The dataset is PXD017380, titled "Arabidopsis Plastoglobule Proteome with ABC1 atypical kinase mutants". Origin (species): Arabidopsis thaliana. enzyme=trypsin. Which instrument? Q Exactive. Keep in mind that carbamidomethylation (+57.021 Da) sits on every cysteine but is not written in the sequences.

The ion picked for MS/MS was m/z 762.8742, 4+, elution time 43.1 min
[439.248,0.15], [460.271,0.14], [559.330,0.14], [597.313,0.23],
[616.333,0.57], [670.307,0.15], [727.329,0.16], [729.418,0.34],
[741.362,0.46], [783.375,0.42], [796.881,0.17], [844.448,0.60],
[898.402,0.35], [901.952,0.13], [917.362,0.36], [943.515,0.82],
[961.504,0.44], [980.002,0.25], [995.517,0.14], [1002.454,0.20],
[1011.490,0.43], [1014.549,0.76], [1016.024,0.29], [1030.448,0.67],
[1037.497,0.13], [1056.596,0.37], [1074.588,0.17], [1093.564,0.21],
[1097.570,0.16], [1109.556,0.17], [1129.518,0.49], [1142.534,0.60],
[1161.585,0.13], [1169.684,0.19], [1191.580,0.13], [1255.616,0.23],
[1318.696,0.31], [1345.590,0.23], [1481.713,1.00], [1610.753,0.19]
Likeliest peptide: YAAISQDSGLVPIVEPEIMLDGEHGIDR with an aluminium ion in place of three protons (+23.958 Da); the site is not settled, probability 40%
Measured neutral mass: 3047.468 Da
Explained peaks:
mz,ion
597.313,y5
783.375,y7
898.402,y8
1011.490,y9
1142.534,y10
1255.616,y11
1481.713,y13
741.362,y13(2+)
1610.753,y14
917.362,b9
1030.448,b10
1129.518,b11
796.881,y14-H2O(2+)
1002.454,a10